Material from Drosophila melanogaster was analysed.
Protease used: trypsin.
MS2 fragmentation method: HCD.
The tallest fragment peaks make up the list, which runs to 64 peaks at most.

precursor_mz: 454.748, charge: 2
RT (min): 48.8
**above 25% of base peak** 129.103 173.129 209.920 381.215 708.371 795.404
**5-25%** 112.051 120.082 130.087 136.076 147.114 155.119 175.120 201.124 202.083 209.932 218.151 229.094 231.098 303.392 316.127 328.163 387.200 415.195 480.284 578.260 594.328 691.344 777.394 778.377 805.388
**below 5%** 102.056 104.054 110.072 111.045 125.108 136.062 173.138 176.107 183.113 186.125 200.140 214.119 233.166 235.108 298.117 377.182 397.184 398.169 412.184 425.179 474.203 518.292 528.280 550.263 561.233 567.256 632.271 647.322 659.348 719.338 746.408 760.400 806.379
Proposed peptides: {"LSNNVYAK": "confident"}
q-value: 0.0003; Measured neutral mass: 907.481 Da
Assigned peaks: 129.103 (y1-18), 130.087 (y1-17), 136.076 (imm Y), 147.114 (y1), 173.129 (a2), 183.113 (b2-18), 186.125 (internal-NV-28), 200.140 (y2-18), 201.124 (b2), 202.083 (internal-SN), 214.119 (internal-NV), 218.151 (y2), 229.094 (internal-NN), 235.108 (internal-YA), 298.117 (internal-SNN-18), 316.127 (internal-SNN), 328.163 (internal-NNV), 377.182 (internal-NVY), 381.215 (y3), 412.184 (b4-17), 415.195 (internal-SNNV), 480.284 (y4), 528.280 (b5), 594.328 (y5), 691.344 (b6), 708.371 (y6), 777.394 (y7-18), 778.377 (y7-17), 795.404 (y7)